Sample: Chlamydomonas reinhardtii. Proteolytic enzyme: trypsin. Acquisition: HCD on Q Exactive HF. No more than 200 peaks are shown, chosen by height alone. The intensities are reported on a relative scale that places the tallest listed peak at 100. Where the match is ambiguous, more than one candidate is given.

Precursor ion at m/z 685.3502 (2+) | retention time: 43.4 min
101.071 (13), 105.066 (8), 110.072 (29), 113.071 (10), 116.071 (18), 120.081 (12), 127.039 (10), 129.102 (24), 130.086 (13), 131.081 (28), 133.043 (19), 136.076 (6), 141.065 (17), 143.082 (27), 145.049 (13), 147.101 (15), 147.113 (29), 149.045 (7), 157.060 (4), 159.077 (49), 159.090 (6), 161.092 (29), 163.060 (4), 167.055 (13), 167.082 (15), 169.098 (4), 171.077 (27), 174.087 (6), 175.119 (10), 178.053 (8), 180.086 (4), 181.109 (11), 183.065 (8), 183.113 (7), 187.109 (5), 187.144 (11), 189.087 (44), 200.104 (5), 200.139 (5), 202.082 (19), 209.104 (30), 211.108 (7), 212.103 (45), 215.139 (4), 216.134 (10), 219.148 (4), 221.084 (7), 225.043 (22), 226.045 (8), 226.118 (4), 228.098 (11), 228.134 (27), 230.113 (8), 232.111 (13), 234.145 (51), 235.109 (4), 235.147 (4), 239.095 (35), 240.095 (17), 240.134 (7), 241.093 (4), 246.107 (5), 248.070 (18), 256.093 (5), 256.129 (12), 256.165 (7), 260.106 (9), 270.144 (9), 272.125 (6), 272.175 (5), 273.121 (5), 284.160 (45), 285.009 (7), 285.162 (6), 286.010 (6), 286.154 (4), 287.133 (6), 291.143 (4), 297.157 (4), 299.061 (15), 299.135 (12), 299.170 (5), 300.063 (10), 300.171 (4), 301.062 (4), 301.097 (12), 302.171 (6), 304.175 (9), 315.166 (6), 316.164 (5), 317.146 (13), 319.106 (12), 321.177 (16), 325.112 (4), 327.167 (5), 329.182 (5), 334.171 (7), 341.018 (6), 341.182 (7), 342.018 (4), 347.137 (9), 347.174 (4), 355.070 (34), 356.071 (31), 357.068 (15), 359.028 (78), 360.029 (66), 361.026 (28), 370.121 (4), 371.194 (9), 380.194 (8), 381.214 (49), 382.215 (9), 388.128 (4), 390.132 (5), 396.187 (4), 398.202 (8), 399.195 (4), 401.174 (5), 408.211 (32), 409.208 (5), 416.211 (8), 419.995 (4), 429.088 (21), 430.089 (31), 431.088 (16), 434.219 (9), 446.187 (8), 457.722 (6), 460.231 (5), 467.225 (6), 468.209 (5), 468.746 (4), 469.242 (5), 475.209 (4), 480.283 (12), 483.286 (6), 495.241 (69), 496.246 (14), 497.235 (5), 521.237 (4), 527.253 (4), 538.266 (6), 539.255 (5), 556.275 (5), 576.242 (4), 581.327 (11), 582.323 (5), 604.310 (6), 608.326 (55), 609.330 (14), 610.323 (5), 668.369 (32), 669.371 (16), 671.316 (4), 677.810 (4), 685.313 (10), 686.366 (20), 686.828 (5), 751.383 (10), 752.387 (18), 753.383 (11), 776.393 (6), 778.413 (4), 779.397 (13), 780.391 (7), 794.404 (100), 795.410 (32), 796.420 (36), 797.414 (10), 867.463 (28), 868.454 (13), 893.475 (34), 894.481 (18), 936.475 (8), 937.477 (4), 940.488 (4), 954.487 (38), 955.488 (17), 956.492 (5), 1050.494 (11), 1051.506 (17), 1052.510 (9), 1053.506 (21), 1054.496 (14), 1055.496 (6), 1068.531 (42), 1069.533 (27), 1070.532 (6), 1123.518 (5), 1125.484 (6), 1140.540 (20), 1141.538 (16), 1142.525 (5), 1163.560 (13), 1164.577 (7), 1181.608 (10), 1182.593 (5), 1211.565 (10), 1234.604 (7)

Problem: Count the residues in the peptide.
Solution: 13 amino acid residues.

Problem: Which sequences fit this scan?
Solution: STLNSAQSTVFSK
Probability correct: 99%
Runners-up: -

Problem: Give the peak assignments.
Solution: [(234.145, "y2"), (381.214, "y3"), (284.160, "b3-18"), (189.087, "b2"), (1068.531, "y10"), (954.487, "y9"), (796.420, "y7"), (147.113, "y1"), (161.092, "a2"), (867.463, "y8"), (171.077, "b2-18"), (1069.533, "y10+i"), (129.102, "y1-18"), (955.488, "y9+i"), (1051.506, "y10-17"), (130.086, "y1-17"), (101.071, "imm Q"), (779.397, "y7-17"), (480.283, "y4"), (120.081, "imm F"), (581.327, "y5"), (1181.608, "y11"), (216.134, "y2-18"), (1052.510, "y10-17+i"), (382.215, "y3+i"), (936.475, "y9-18"), (398.202, "b4-18"), (416.211, "b4"), (1164.577, "y11-17"), (302.171, "b3"), (1070.532, "y10+2i"), (315.166, "int(LNS)"), (287.133, "int(SAQ)"), (285.162, "b3-18+i"), (273.121, "int(NSA)"), (556.275, "b6-18"), (956.492, "y9+2i"), (329.182, "int(TLN)"), (235.147, "y2+i"), (468.746, "y9-18(2+)"), (937.477, "y9-18+i"), (778.413, "y7-18"), (297.157, "int(LNS-18)")]
Probable co-eluting peptide: ASASC[Carbamidomethyl]VWLSSSSK, charge 2, m/z 685.33; its peaks: b2 159.077, b3 230.113, b4 317.146, y3 321.177, y4 408.211, y5 495.241, b6 576.242, y6 608.326, y7 794.404, y8 893.475, y9 1053.506, y10 1140.540, y11 1211.565